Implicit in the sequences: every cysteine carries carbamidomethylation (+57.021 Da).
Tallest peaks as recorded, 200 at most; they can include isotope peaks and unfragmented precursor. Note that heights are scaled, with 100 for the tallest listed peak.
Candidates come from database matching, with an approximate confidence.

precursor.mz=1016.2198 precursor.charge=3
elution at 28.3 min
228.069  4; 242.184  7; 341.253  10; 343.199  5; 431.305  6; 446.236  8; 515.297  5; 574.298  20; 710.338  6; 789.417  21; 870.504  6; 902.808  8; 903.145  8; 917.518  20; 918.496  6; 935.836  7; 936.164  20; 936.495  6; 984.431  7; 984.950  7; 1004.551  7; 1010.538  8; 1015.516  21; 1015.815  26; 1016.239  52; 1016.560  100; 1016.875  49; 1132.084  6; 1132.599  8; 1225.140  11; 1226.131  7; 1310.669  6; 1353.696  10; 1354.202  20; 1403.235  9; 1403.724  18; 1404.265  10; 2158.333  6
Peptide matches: {"IKVSGLGEKVDVGKDQEFTVKSKGAGGQGK": 0.90}
Mods: none
Elemental formula: C132H224N38O44
Precursor mass error: -2.7 ppm
Protein: Filamin-A (FLNA, P21333)
Protein positions: 974-1003
Measured neutral mass: 3045.638 Da
What each peak is:
- 446.236: y5
- 574.298: y7
- 789.417: y9
- 917.518: y10
- 1132.084: y22(2+)
- 1225.140: y24(2+)
- 1353.696: y27(2+)
- 902.808: y27(3+)
- 1403.235: y28(2+)
- 242.184: b2
- 341.253: b3
- 1010.538: prec-NH3(3+)
- 343.199: int KVD
- 903.145: y27(3+) isotope
- 1354.202: y27(2+) isotope

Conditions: The sample was sourced from Homo sapiens. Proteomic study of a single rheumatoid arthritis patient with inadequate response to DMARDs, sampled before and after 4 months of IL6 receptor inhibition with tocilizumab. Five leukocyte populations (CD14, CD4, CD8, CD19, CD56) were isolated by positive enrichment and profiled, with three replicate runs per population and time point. Recorded for this sample: clinical group: rheumatoid arthritis; material: CD14+ monocytes; method: LC-MS/MS Q Exactive. The digestion used trypsin. Precursor fragmentation: HCD.